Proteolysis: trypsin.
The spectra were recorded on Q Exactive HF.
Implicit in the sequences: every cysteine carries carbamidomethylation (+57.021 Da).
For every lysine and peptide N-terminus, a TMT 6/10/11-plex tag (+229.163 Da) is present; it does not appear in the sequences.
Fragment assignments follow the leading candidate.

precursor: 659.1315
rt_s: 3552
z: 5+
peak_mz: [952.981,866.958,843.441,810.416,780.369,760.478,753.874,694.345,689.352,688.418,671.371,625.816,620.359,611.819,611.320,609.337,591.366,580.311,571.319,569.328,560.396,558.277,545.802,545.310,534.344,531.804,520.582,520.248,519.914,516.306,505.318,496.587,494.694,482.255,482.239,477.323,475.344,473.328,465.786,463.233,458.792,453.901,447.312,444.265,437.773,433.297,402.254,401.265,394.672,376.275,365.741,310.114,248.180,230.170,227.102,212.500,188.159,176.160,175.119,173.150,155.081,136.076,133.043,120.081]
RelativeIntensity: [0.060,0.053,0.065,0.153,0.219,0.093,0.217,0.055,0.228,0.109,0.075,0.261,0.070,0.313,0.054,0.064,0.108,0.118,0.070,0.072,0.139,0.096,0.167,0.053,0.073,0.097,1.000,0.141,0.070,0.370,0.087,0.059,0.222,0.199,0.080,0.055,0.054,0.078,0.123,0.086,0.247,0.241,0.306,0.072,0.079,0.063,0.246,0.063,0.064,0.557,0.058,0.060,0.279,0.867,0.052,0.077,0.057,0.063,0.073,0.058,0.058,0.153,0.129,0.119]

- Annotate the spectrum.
    520.582 b9^3
  230.170 intact tag
  376.275 y1
  516.306 y7^2
  447.312 y2
  625.816 b6^2
  458.792 y6^2
  689.352 y10^2
  780.369 b9^2
  753.874 y11^2
  545.802 b5^2
  810.416 y12^2
  560.396 y3
  133.043 imm(C(cam))
  465.786 b4^2
  558.277 b10^3
  760.478 y5
  463.233 b7^3
  482.239 b8^3
  444.265 b2
  609.337 y9^2
  401.265 b3^2
  310.114 HGD internal
  952.981 y15^2
  694.345 b7^2
  866.958 y13^2

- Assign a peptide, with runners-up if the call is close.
  VN(deam)KECCHGDLLECADDRAELAK (prob. 0.98)

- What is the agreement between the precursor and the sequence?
  The calculated value is m/z 659.1333, and the resulting error is -2.8 ppm.

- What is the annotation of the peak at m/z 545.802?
  The peak at m/z 545.802 is the ion b5^2, which here means the first 5 residues (VNKEC), charge 2+.

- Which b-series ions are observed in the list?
  b2, b3, b4, b5, b6, b7, b8, b9 and b10.